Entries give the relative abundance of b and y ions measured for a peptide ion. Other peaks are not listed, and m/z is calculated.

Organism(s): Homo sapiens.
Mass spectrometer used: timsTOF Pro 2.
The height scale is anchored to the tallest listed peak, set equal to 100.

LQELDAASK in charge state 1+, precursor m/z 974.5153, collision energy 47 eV
376.219 = 78 y4 / 484.277 = 90 b4 / 599.304 = 90 b5
670.341 = 100 b6 / 733.373 = 48 y7 / 741.378 = 72 b7
828.410 = 51 b8 / 861.431 = 32 y8

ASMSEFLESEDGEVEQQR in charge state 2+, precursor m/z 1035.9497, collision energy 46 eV
303.178 = 37 y2 / 431.236 = 86 y3 / 506.192 = 100 b5
560.279 = 48 y4 / 653.260 = 14 b6 / 659.347 = 25 y5
766.344 = 25 b7 / 845.411 = 25 y7 / 895.387 = 29 b8
960.438 = 59 y8 / 1089.481 = 28 y9 / 1111.461 = 28 b10
1176.513 = 31 y10 / 1283.510 = 22 b12 / 1305.555 = 27 y11
1418.639 = 47 y12 / 1565.708 = 19 y13

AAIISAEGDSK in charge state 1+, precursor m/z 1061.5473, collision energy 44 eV
406.193 = 77 y4 / 456.282 = 81 b5 / 527.319 = 57 b6
606.273 = 100 y6 / 693.305 = 95 y7 / 919.473 = 86 y9

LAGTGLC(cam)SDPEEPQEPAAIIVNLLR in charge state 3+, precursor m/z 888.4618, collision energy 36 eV
343.198 = 37 b4 / 515.330 = 52 y4 / 540.350 = 100 y10^2
604.872 = 17 y11^2 / 673.334 = 51 b7 / 717.427 = 69 y13^2
727.482 = 57 y6 / 840.567 = 69 y7 / 875.393 = 86 b9
911.604 = 81 y8 / 982.641 = 8 y9 / 1079.693 = 29 y10
1208.736 = 36 y11 / 1230.531 = 51 b12